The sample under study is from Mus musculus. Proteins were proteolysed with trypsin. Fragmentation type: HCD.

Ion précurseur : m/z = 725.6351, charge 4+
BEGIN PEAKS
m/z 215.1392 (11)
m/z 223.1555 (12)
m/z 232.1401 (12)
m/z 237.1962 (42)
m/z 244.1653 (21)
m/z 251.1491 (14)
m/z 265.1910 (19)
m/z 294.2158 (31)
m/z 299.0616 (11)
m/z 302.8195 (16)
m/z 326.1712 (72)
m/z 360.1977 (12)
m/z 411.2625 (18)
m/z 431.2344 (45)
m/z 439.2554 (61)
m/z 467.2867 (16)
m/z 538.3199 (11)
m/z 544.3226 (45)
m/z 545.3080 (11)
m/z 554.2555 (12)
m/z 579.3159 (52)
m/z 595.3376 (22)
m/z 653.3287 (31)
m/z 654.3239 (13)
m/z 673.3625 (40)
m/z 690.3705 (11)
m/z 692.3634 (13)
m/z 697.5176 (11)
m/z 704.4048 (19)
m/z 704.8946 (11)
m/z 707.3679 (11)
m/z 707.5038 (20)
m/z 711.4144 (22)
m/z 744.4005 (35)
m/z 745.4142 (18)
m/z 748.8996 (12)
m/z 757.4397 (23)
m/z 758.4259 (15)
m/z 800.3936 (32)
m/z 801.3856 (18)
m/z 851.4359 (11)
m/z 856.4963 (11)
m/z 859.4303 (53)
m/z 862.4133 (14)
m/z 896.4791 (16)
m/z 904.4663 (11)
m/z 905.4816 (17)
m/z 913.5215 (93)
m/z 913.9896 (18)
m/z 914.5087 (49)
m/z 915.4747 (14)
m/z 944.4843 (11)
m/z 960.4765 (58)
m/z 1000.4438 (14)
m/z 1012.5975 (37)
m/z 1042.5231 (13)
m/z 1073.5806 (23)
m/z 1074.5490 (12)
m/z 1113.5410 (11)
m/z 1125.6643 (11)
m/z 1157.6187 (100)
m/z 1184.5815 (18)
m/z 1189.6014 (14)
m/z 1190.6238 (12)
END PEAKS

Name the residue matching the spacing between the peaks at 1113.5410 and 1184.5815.
Gap 71.0405: alanine (A), residue mass 71.0371.

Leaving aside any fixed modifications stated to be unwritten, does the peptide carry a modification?
Modifications to report: none.

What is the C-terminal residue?
R, that is, arginine.

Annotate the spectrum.
232.1401 y2 | 360.1977 y3 | 431.2344 y4 | 544.3226 y5 | 673.3625 y6 | 744.4005 y7 | 859.4303 y8 | 960.4765 y9 | 251.1491 b2 | 554.2555 b5 | 653.3287 b6 | 800.3936 b7 | 1042.5231 b9 | 1113.5410 b10 | 1184.5815 b11 | 692.3634 b13 2+ | 748.8996 b14 2+ | 913.9896 b17 2+ | 905.4816 b17-NH3 2+ | 223.1555 a2

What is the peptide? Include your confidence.
HISDTVFLEAAKALTTQLTDAELAQGR
Posterior probability: 99%